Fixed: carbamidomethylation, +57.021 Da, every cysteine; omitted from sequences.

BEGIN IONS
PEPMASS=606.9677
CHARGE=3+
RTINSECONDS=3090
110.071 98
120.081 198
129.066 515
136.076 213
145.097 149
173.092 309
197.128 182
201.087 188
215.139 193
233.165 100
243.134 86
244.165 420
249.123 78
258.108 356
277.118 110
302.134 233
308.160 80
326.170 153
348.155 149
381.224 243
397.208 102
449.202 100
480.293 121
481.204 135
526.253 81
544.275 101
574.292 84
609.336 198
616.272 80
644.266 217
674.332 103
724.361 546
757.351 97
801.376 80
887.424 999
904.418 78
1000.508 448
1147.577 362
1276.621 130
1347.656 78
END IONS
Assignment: GAELTAEFLYDEVHPK 99%
PTMs: none
Formula: C83H123N19O27
Precursor error: -1.3 ppm
Protein's organism: Homo sapiens
Measured neutral mass: 1817.881 Da
Order not fixed by the main ion series: G1-A2, L4-T5, P15-K16
Explained peaks: 887.424 y7 | 724.361 y6 | 129.066 b2 | 1000.508 y8 | 244.165 y2 | 1147.577 y9 | 258.108 b3 | 173.092 int. TA | 381.224 y3 | 302.134 int. TAE | 136.076 immonium Y | 609.336 y5 | 120.081 immonium F | 215.139 int. LT | 201.087 int. AE | 197.128 int. LT-H2O | 145.097 int. TA-CO | 348.155 int. AEF | 481.204 int. DEVH | 1276.621 y10 | 480.293 y4 | 277.118 int. EF | 674.332 y11^2 | 449.202 int. TAEF | 110.071 immonium H | 243.134 int. EL | 574.292 y9^2 | 801.376 b8-H2O | 1347.656 y11 | 249.123 int. EF-CO

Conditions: Sample species: Homo sapiens. Frag. method: HCD.